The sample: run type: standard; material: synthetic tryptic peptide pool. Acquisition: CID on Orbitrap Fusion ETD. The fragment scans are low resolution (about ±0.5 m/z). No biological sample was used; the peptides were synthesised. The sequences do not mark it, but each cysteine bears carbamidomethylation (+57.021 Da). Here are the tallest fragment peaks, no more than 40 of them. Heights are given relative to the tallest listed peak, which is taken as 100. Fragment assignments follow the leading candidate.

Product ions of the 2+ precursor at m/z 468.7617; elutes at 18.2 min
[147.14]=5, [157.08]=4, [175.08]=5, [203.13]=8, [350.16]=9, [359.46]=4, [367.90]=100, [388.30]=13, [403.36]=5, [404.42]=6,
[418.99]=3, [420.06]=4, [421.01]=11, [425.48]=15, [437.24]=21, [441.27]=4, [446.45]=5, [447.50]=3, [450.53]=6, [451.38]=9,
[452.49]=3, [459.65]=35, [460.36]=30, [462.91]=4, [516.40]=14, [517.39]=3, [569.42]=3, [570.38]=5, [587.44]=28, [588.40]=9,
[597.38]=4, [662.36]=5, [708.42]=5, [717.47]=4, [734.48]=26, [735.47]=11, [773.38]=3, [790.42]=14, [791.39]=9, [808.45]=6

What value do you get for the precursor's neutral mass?
First m/z − 1.00728, then × 2: 935.509 Da.

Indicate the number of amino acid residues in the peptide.
Residue count: 8.

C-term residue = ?
That is lysine (K).

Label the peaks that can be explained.
147.14 = y1, 175.08 = a2, 203.13 = b2, 350.16 = b3, 367.90 = y6++, 388.30 = y3, 425.48 = y7++, 459.65 = precursor-H2O++, 516.40 = y4, 517.39 = y4 isotope, 569.42 = y5-H2O, 570.38 = y5-NH3, 587.44 = y5, 588.40 = y5 isotope, 662.36 = b6, 717.47 = y6-NH3, 734.48 = y6, 735.47 = y6 isotope, 773.38 = b7-NH3, 790.42 = b7, 791.39 = b7 isotope

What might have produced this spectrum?
SDFAKLQK (99%)

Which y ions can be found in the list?
y1, y3, y4, y5, y6 and y7.